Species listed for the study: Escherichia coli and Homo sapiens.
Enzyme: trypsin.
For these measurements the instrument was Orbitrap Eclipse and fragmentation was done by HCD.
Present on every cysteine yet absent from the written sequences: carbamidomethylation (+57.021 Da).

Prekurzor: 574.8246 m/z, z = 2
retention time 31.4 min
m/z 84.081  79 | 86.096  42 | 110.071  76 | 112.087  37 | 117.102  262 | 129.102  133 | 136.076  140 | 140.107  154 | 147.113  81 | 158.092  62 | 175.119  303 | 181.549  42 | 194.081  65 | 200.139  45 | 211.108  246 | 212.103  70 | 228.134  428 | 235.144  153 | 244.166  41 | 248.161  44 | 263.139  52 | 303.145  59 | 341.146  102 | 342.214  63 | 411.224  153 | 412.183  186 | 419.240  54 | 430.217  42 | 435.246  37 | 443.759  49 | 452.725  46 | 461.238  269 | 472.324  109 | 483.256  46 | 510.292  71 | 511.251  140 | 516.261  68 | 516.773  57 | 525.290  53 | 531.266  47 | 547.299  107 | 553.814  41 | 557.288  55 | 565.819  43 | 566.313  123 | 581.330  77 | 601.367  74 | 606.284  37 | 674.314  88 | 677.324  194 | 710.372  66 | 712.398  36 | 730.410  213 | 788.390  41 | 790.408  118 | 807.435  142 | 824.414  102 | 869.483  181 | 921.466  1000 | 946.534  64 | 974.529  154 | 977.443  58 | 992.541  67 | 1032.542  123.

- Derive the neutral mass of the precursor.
  Multiplying (m/z − 1.00728) by 2 gives a neutral mass of 1147.635 Da.

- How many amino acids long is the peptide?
  The peptide is 8 residues long.

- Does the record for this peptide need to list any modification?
  Yes, the peptide bears propionylation on K7.

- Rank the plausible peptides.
  VYREELK[Propionyl]R [probable, 90%]

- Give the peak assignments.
  immonium L/I: 86.096
immonium R-NH3: 112.087
immonium Y: 136.076
y1-NH3+: 158.092
y1+: 175.119
a2+: 235.144
b2+: 263.139
y2-NH3+: 342.214
b3+: 419.240
y6-NH3++: 435.246
y6++: 443.759
y3+: 472.324
y7-NH3++: 516.773
y7++: 525.290
p-H2O++: 565.819
p-NH3++: 566.313
y4+: 601.367
b5+: 677.324
y5-H2O+: 712.398
y5+: 730.410
b6+: 790.408
y6-NH3+: 869.483
a7+: 946.534
b7+: 974.529
y7-NH3+: 1032.542

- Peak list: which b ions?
  b2, b3, b5, b6 and b7.

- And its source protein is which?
  Annexin A1 (ANXA1, P04083, Homo sapiens), residues 155 to 162.

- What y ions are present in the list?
  y1, y3, y4, y5, y6 and y7.